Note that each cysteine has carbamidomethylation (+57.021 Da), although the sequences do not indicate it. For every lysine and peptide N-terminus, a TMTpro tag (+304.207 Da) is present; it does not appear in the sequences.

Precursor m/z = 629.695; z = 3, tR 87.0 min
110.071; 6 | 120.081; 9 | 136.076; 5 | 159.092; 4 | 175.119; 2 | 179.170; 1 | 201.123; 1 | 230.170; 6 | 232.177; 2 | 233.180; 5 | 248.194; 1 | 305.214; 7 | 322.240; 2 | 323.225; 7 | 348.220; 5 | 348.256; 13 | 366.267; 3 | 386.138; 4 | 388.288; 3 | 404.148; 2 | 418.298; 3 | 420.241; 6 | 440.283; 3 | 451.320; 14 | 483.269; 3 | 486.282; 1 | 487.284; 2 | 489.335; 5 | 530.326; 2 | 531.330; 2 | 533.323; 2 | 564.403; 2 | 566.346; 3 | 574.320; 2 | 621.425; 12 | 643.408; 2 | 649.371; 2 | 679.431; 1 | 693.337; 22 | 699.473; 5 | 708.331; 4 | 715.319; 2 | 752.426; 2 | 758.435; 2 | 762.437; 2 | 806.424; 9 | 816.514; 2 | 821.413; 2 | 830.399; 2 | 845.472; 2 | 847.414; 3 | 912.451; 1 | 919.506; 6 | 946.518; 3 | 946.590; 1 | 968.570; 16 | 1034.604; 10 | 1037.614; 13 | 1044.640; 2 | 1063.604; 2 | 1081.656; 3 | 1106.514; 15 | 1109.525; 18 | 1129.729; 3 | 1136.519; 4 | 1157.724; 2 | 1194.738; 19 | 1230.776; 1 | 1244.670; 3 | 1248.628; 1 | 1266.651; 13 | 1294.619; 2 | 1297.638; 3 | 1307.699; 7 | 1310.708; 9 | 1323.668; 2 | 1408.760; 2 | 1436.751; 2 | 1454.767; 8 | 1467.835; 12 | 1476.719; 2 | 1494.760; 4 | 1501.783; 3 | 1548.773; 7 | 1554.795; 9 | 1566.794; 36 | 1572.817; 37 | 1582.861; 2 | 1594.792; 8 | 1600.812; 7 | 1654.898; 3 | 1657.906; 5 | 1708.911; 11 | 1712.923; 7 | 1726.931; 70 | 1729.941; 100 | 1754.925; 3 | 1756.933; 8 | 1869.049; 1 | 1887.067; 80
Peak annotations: 451.320 -> y1 +K, 564.403 -> y2 +L, 621.425 -> y3 +G, 758.435 -> y4 +D[+21.9819], 968.570 -> y6 +PL, 1081.656 -> y7 +L, 1194.738 -> y8 +L, 1467.835 -> y11 +SAD, 420.241 -> b1 +D, 693.337 -> b4 +SAD, 806.424 -> b5 +L, 919.506 -> b6 +L, 1266.651 -> b9 +PLD[+21.9819], 1323.668 -> b10 +G, 1436.751 -> b11 +L, 1408.760 -> a11, 1887.067 -> precursor, 305.214 -> intact tag
Hits:
1) DSADLLPLDGLK, carrying a sodium ion in place of a proton (+21.982 Da) at an undetermined site: 90%
From protein: Nuclear receptor interacting protein 3 (Nrip3, D4A2K5)
Precursor neutral mass: 1886.063 Da

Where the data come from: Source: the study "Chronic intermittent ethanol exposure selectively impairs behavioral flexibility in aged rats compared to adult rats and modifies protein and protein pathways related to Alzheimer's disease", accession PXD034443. Sample source (organism): Rattus norvegicus. Sample conditions: material: hippocampus; time: aged (70 weeks old at start); tmt mix: ethanol gavage and water gavage rats; fraction: 24. Peptides were generated by digestion with trypsin. The measurements were made on Q Exactive HF.